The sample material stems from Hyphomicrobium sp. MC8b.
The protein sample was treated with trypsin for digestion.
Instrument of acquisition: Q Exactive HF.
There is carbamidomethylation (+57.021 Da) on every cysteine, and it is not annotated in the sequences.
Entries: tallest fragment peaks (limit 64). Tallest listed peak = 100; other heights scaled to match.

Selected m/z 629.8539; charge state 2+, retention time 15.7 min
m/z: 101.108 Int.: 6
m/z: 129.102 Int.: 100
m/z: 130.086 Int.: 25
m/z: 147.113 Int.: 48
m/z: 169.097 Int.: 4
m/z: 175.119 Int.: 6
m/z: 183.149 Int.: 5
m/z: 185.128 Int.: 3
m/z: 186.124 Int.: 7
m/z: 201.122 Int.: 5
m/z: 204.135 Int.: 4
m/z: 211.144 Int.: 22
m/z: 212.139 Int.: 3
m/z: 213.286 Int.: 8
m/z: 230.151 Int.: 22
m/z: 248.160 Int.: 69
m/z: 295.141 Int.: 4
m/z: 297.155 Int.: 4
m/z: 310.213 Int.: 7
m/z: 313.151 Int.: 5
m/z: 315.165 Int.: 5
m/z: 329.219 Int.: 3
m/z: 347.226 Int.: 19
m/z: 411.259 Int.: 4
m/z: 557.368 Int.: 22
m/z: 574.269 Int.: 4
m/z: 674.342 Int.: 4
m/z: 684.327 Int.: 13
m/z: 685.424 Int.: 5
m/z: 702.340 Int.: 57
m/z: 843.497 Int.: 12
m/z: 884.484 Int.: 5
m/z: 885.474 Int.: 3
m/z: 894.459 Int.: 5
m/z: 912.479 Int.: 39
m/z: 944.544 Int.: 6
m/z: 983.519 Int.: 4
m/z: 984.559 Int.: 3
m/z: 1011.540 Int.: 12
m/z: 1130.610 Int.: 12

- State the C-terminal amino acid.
  Lysine, symbol K.

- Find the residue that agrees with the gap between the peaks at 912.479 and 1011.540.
  Peak-to-peak difference 99.061; matches valine (V), residue mass 99.068.

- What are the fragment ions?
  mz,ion
147.113,y1 +K
248.160,y2 +T
347.226,y3 +V
557.368,y5 +PL
685.424,y7 +GA
843.497,y9 +GT
944.544,y10 +T
1130.610,y12 +GE
186.124,b2 +KG
315.165,b3 +E
702.340,b8
912.479,b10 +PL
1011.540,b11 +V
129.102,y1-H2O
130.086,y1-NH3
230.151,y2-H2O
329.219,y3-H2O
169.097,b2-NH3
297.155,b3-H2O
684.327,b8-H2O
894.459,b10-H2O
101.108,a1
674.342,a8
884.484,a10
183.149,internal-PL-CO
201.122,internal-VT
211.144,internal-PL
310.213,internal-PLV
411.259,internal-PLVT

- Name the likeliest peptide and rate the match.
  * KGETGTGAPLVTK (confidence 99%)

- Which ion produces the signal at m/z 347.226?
  Assignment for m/z 347.226: y3, i.e. the last 3 residues (VTK), charge 1+.

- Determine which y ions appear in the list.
  y1, y2, y3, y5, y7, y9, y10 and y12.

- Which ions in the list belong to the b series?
  b2, b3, b8, b10 and b11.

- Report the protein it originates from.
  PQQ-dependent dehydrogenase, methanol/ethanol family (SAMN04488557_3747, A0A1I7NV91, Hyphomicrobium facile), residues 170 to 182.